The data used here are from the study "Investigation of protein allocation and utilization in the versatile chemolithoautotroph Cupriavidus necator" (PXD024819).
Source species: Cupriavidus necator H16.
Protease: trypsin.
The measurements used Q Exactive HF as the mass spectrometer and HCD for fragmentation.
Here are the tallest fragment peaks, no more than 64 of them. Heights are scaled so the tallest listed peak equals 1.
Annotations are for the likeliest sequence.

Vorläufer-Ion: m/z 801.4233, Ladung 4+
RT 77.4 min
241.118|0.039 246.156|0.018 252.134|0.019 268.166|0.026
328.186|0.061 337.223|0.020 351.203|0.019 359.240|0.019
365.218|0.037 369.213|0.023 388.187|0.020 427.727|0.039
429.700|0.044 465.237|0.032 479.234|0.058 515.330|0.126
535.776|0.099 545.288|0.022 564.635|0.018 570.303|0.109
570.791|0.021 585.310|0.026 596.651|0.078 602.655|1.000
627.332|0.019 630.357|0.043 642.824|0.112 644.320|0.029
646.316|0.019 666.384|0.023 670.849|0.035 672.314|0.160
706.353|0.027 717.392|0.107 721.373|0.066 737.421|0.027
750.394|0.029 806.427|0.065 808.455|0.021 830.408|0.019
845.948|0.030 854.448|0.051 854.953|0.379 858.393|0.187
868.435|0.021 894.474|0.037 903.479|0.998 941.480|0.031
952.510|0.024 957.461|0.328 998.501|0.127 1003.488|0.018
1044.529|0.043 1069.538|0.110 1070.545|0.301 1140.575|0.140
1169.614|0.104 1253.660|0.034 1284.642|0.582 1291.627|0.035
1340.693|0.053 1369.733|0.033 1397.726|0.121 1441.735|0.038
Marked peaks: 241.118 b2; 246.156 y2; 252.134 int. PPG; 268.166 int. PGL; 328.186 int. LVD; 359.240 y3; 365.218 int. IPPG; 369.213 int. PGLT; 388.187 b3; 427.727 y8++; 429.700 b6++; 479.234 b7++; 515.330 y5; 535.776 b8++; 570.303 y18+++; 570.791 y12++; 585.310 b9++; 602.655 y19+++; 627.332 y13++; 630.357 y6; 642.824 b10++; 644.320 a5; 670.849 y14++; 672.314 b5; 717.392 y7; 721.373 y15++; 806.427 y17++; 845.948 y18-H2O++; 854.448 y8; 854.953 y18++; 858.393 b6; 894.474 y19-H2O++; 903.479 y19++; 941.480 y9; 957.461 b7; 998.501 y10; 1069.538 y11; 1070.545 b8; 1140.575 y12; 1169.614 b9; 1253.660 y13; 1284.642 b10; 1340.693 y14; 1369.733 a11; 1397.726 b11; 1441.735 y15
Hits:
  [+26.0157]-VDFFHWVLVDIPPGLTSIAAGSHSDGVIAR	85%
  something else	15%
Theoretical neutral mass: 3201.6611 Da | Error: +0.9 ppm | Backbone bonds with an ion: 24 of 29 | Protein match: Phospholipid-binding protein (H16_A0492, Q0KEC9) | Protein's organism: Cupriavidus necator | Measured neutral mass: 3201.664 Da | Stretches of unproven order: V1-D2, F4-H5, G14-L15, G26-V27, A29-R30